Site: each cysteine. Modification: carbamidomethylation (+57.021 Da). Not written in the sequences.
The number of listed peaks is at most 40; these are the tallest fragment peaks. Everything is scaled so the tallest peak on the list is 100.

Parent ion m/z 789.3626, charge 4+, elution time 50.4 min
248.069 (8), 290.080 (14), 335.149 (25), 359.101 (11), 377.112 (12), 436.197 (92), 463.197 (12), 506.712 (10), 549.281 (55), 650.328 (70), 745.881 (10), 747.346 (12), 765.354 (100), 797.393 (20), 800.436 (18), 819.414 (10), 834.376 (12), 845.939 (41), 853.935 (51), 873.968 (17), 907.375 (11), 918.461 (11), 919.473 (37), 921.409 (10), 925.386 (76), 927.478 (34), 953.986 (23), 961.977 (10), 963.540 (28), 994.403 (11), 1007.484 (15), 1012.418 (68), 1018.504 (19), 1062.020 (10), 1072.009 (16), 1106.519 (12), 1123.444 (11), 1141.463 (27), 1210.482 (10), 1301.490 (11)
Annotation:
- y(2) +CR, 335.149
- y(3) +T, 436.197
- y(4) +L, 549.281
- y(5) +T, 650.328
- y(6) +D, 765.354
- y(7) +C, 925.386
- y(7)++, 463.197
- y(8) +S, 1012.418
- y(8)++, 506.712
- y(9) +E, 1141.463
- y(10) +C, 1301.490
- b(13)++, 797.393
- b(14)++ +L, 853.935
- b(15)++ +F, 927.478
- b(16)++ +C, 1007.484
- b(17)++ +E, 1072.009
- y(6)-H2O, 747.346
- y(7)-H2O, 907.375
- y(8)-H2O, 994.403
- y(9)-H2O, 1123.444
- b(15)-H2O++, 918.461
- b(18)-H2O++, 1106.519
- internal SC, 248.069
- internal CE, 290.080
- internal CES-H2O, 359.101
- internal CES, 377.112
Candidates, best first:
1) TVYCNVHKH(ox)EPLVLFCESCDTLTCR: speculative, 15%
2) TVYCNVH(ox)KHEPLVLFCESCDTLTCR: speculative, 15%
3) TVYCNVHKHEP(ox)LVLFCESCDTLTCR: speculative, 5%
The doubt is over which residue is modified.

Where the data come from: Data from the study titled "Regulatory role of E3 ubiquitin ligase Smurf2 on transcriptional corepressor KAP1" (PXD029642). The biological material was derived from Homo sapiens. Sample details: strain: HEK293T; material: cells; genotype: FLAG-KAP1 overexpression. Protein digestion was performed with trypsin. Spectra were acquired by HCD fragmentation; the instrument was Q Exactive.